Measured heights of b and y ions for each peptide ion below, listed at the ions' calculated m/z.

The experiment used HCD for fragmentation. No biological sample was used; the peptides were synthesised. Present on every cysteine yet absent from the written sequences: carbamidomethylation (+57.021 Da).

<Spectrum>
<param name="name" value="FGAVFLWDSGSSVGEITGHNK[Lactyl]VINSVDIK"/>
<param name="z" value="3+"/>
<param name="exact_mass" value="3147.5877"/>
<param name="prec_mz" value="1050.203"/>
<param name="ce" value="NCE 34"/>
<Mz>276.134 205.097 260.197 375.203 788.451 147.113 675.367 375.224 1257.627 1395.759 1107.074 1496.807 887.520 522.271 561.324 1164.588 1201.679 1795.955 1609.891 474.292 1063.558 898.481 1387.693 1387.703 1237.621 635.355 1087.636 991.531 748.907 1338.738 1314.169 1035.047 669.872 544.322</Mz>
<intensity>100 48 47 28 25 24 23 22 19 16 16 15 14 14 12 12 12 11 10 9 8 7 7 7 7 7 7 6 6 6 5 4 3 3</intensity>
<annotation>"b3" "b2" "y2" "b4" "y7" "y1" "y6" "y3" "y23++" "y12" "y21++" "y13" "y8" "b5" "y5" "y22++" "y10" "y16" "y14" "y4" "y20++" "y16++" "b26++" "y25++" "b23++" "b6" "y9" "y18++" "y13++" "y11" "y24++" "y19++" "y11++" "y9++"</annotation>
</Spectrum>

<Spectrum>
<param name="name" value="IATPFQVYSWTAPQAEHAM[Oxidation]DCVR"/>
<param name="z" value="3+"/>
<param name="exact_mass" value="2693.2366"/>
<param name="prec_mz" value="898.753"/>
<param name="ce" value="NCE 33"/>
<Mz>1073.507 185.128 757.424 175.119 1365.684 286.176 1156.515 383.229</Mz>
<intensity>100 74 57 50 32 25 10 7</intensity>
<annotation>"b19++" "b2" "b7" "y1" "b12" "b3" "y19++" "b4"</annotation>
</Spectrum>

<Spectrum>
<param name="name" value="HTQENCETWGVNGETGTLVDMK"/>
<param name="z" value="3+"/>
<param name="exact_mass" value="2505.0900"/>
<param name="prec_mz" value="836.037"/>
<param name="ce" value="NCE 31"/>
<Mz>1050.514 864.450 278.153 1000.379 393.180 763.402 1164.557 492.249 899.331 1243.480 1320.646 147.113 496.215 610.258 770.289 622.243 239.114 1342.548 605.333 993.492 706.380 1186.458 500.693 1263.625 450.169 305.633 367.172 671.778 593.733 757.310 303.170 1607.773 1134.499</Mz>
<intensity>100 90 83 76 75 74 74 56 50 47 43 40 38 37 26 25 25 22 19 19 16 14 9 9 8 5 5 4 4 3 3 2 1</intensity>
<annotation>"y10" "y8" "y2" "b8" "y3" "y7" "y11" "y4" "b7" "b10" "y13" "y1" "b4" "b5" "b6" "b10++" "b2" "b11" "y5" "y9" "y6" "b9" "b8++" "y12" "b7++" "b5++" "b3" "b11++" "b9++" "b13++" "y5++" "y15" "y20++"</annotation>
</Spectrum>

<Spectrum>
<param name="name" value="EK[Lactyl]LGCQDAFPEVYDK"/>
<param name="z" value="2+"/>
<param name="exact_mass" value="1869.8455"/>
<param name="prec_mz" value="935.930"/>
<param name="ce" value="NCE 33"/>
<Mz>750.367 330.166 425.203 524.271 897.435 262.140 147.113 968.472 443.250 1083.499 1347.589 1211.558 487.716 653.314 1428.610</Mz>
<intensity>100 48 43 22 20 18 16 16 15 15 7 6 5 4 3</intensity>
<annotation>"y6" "b2" "y3" "y4" "y7" "y2" "y1" "y8" "b3" "y9" "b11" "y10" "b8++" "y5" "y12"</annotation>
</Spectrum>

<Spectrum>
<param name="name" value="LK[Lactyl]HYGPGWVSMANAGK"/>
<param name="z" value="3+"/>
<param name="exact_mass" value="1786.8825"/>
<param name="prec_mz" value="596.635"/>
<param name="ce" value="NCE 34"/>
<Mz>678.324 460.251 825.425 1011.505 777.392 591.292 451.266 389.214 275.171 671.351 506.256 204.134 614.330 314.207 1020.493 963.472 147.113 413.216 1110.573 555.790 559.277 384.706 336.179 768.404 599.306 1174.567 296.150 339.666 482.239 1197.605 1117.546 669.319 737.848 1337.631 587.787</Mz>
<intensity>100 31 28 27 26 22 18 15 15 15 13 10 9 4 4 3 3 3 2 2 1 1 1 1 1 1 1 1 1 1 1 1 1 1 1</intensity>
<annotation>"y7" "y5" "b7" "b8" "y8" "y6" "b3" "y4" "y3" "b5" "b8++" "y2" "b4" "b2" "y10" "y9" "y1" "b7++" "b9" "b9++" "y11++" "b6++" "b5++" "b6" "b10++" "y12" "y6++" "y7++" "y9++" "b10" "y11" "y13++" "y14++" "y13" "y12++"</annotation>
</Spectrum>

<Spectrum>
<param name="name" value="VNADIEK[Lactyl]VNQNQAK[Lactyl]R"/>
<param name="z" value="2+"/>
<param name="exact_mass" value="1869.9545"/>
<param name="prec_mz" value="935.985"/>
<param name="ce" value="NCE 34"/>
<Mz>930.475 1029.544 1358.702 1229.660 175.119 214.119 400.183 688.374 816.432 1471.786 446.272 375.235 1586.813 842.425 285.156 574.331 642.309 1657.850 513.267</Mz>
<intensity>100 72 65 48 30 28 27 23 20 17 17 13 12 9 8 7 7 5 4</intensity>
<annotation>"y7" "y8" "y10" "y9" "y1" "b2" "b4" "y5" "y6" "y11" "y3" "y2" "y12" "b7" "b3" "y4" "b6" "y13" "b5"</annotation>
</Spectrum>

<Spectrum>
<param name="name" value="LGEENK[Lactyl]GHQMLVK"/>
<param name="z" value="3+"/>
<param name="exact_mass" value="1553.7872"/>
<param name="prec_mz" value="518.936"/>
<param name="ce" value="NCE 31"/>
<Mz>721.359 147.113 171.113 246.181 812.445 628.327 692.848 563.805 506.784 490.306 1196.536 755.423 1012.561 598.772 406.726 359.265 300.155 618.364 543.241 1126.604 1255.646 704.848 533.252 378.215 309.686 469.222 1309.620 372.182 429.198</Mz>
<intensity>100 48 29 25 23 15 14 10 9 9 9 9 8 7 6 6 5 4 1 1 1 1 1 1 1 1 1 1 1</intensity>
<annotation>"y12++" "y1" "b2" "y2" "y7" "y10++" "y11++" "y9++" "y8++" "y4" "b10" "y6" "y8" "b10++" "y7++" "y3" "b3" "y5" "b5" "y9" "y10" "b12++" "b9++" "y6++" "y5++" "b8++" "b11" "b6++" "b4"</annotation>
</Spectrum>

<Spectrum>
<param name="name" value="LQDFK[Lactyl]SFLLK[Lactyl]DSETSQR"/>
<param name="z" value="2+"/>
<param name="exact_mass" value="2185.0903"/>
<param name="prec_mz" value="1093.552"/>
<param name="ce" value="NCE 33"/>
<Mz>1482.743 1022.475 1135.559 707.332 1248.643 822.359 357.177 1395.711 242.150 175.119 491.257 1682.859 390.210 1944.955 504.245 620.300 704.361 1829.928 303.178 1051.546 791.393 938.462 698.359</Mz>
<intensity>100 86 84 75 63 61 54 47 36 31 23 22 14 13 12 9 8 8 6 4 3 3 2</intensity>
<annotation>"y12" "y8" "y9" "y6" "y10" "y7" "b3" "y11" "b2" "y1" "y4" "y13" "y3" "y15" "b4" "y5" "b5" "y14" "y2" "b8" "b6" "b7" "y11++"</annotation>
</Spectrum>

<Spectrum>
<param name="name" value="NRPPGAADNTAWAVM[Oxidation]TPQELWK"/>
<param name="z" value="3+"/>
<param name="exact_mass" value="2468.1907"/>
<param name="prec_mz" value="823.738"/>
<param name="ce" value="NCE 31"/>
<Mz>703.377 800.430 1065.507 901.478 626.297 661.815 711.350 333.192 446.276 524.760 1048.513 533.257 271.151 147.113 1251.587 593.315 938.949 702.853 1475.735 497.739 994.470 738.371 575.319 1404.698 1576.783 1669.775 1218.619 297.161 522.278</Mz>
<intensity>100 21 19 15 15 14 9 8 8 8 8 8 8 7 6 6 5 5 4 4 3 2 2 1 1 1 1 1 1</intensity>
<annotation>"y5" "y6" "b11" "y7" "b12++" "b13++" "b14++" "y2" "y3" "y8++" "y8" "b11++" "b2" "y1" "b12" "b6" "y16++" "y11++" "y12" "b10++" "b10" "y12++" "y4" "y11" "y13" "b16" "y10" "b6++" "b5"</annotation>
</Spectrum>

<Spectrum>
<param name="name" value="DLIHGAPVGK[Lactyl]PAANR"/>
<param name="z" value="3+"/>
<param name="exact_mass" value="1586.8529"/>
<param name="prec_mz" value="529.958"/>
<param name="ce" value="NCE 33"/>
<Mz>528.289 607.320 175.119 264.648 431.236 536.283 785.426 360.199 479.261 860.462 803.441 579.319 1060.579 240.134 229.118 704.373 728.405 289.162 304.164 352.690 364.706</Mz>
<intensity>100 32 21 19 14 11 8 6 6 6 5 4 3 3 2 2 2 1 1 1 1</intensity>
<annotation>"y5" "b6" "y1" "y5++" "y4" "b5" "y7" "y3" "b4" "b9" "b8" "b11++" "b10" "b4++" "b2" "b7" "y6" "y2" "b6++" "b7++" "y6++"</annotation>
</Spectrum>